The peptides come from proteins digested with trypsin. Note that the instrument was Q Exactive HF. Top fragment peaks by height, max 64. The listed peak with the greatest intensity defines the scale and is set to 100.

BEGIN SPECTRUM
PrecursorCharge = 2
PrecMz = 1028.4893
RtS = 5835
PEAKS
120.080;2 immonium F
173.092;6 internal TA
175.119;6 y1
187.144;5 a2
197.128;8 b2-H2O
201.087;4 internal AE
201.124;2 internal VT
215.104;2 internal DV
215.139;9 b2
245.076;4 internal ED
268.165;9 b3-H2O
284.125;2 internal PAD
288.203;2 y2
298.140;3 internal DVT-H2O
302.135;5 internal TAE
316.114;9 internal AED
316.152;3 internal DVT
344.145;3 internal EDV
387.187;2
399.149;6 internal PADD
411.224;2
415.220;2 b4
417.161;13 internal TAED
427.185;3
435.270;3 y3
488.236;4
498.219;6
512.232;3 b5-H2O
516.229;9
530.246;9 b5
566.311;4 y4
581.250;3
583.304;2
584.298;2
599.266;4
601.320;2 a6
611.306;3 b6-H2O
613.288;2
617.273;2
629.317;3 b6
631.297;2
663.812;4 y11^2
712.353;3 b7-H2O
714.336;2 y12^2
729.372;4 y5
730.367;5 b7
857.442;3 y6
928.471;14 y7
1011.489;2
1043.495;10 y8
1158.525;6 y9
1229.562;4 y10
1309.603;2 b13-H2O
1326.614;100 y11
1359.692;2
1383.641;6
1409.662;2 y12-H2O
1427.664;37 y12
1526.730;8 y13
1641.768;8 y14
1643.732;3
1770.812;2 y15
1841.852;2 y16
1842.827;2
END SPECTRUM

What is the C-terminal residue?
Arginine (R).

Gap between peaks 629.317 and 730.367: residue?
The difference is 101.050, which corresponds to threonine (T), residue mass 101.048.

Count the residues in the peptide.
The peptide has 18 residues.

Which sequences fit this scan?
* ITAEDVTPADDAQYMFLR (confidence 0.99)

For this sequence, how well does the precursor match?
A theoretical m/z of 1028.4882 puts the error at +1.0 ppm.